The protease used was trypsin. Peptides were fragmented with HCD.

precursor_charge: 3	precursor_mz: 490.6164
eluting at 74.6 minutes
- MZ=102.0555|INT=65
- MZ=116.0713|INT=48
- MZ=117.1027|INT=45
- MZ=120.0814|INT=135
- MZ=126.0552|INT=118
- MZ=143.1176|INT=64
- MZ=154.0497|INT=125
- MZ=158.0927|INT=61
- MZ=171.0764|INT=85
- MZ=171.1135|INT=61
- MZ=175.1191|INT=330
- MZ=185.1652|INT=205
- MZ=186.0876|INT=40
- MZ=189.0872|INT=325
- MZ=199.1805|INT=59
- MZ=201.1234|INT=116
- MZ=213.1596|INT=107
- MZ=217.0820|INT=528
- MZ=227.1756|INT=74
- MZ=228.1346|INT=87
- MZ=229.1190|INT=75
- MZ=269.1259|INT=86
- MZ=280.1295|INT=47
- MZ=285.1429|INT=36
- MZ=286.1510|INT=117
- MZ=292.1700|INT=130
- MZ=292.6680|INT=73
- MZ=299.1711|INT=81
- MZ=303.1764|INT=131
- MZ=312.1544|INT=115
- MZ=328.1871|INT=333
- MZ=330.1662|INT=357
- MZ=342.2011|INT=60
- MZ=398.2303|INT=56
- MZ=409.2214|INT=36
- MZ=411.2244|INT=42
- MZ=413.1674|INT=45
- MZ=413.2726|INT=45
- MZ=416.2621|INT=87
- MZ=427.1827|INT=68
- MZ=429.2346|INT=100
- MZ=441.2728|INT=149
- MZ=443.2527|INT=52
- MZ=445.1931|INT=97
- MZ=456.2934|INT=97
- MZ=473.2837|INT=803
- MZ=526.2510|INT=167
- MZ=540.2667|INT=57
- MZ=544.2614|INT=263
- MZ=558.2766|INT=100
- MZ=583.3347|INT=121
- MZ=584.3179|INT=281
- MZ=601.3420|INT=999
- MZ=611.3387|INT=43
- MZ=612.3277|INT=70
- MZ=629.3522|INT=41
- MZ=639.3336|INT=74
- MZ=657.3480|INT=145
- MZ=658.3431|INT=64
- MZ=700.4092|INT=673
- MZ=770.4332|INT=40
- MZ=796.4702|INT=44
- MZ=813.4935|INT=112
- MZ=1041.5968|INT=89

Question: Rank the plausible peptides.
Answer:
1. SEIVDILVQGLQR - 99%

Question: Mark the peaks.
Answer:
* 102.0555 = imm(E)
* 143.1176 = int(GL-CO)
* 158.0927 = y1-NH3
* 171.1135 = int(GL)
* 175.1191 = y1
* 185.1652 = int(IV-CO)
* 186.0876 = int(QG)
* 189.0872 = a2
* 199.1805 = int(IL-CO)
* 201.1234 = int(DI-CO)
* 213.1596 = int(IV)
* 217.0820 = b2
* 227.1756 = int(IL)
* 228.1346 = int(VQ)
* 229.1190 = int(DI)
* 286.1510 = y2-NH3
* 299.1711 = int(QGL)
* 303.1764 = y2
* 312.1544 = b3-H2O
* 328.1871 = int(IVD)
* 330.1662 = b3
* 342.2011 = int(EIV)
* 411.2244 = b4-H2O
* 416.2621 = y3
* 429.2346 = b4
* 441.2728 = int(IVDI)
* 473.2837 = y4
* 526.2510 = b5-H2O
* 544.2614 = b5
* 584.3179 = y5-NH3
* 601.3420 = y5
* 629.3522 = a6
* 639.3336 = b6-H2O
* 657.3480 = b6
* 700.4092 = y6
* 770.4332 = b7
* 796.4702 = y7-NH3
* 813.4935 = y7
* 1041.5968 = y9